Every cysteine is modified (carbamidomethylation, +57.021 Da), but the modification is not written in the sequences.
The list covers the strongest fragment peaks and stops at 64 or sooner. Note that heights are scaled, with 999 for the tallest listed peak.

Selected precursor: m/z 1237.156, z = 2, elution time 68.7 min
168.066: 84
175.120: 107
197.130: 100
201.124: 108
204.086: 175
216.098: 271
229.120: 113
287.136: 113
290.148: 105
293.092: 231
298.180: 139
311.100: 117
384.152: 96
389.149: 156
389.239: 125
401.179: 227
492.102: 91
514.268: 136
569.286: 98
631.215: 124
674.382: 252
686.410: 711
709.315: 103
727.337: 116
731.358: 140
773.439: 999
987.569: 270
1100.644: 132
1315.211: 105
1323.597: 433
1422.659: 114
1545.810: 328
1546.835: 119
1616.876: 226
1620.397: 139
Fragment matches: y3 at 389.239, y6 at 686.410, y7 at 773.439, y9 at 987.569, y10 at 1100.644, y14 at 1545.810, y15 at 1616.876, b2 at 216.098, b4 at 401.179, b5 at 514.268, b4-NH3 at 384.152, b7-NH3 at 727.337, internal IS at 201.124, internal DL at 229.120, internal TGQ at 287.136, internal CDL at 389.149
Leading candidate: NTGQITELAGCDLLTISPSLLEK - very likely, 90%
Share of listed intensity explained: 60%
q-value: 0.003
Precursor neutral mass: 2472.297 Da
Residues the ladder does not order: N1-T2, G3-Q4, T6-L8, G10-L13, T15-I16, P18-L20, L21-K23

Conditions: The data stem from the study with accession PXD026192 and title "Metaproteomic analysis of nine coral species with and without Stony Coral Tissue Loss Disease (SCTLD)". Sample conditions: organism: Colpophyllia natans; material: coral nubbin (tissue with skeleton). Protein cleavage by trypsin. The peptides were measured on Orbitrap Fusion Lumos.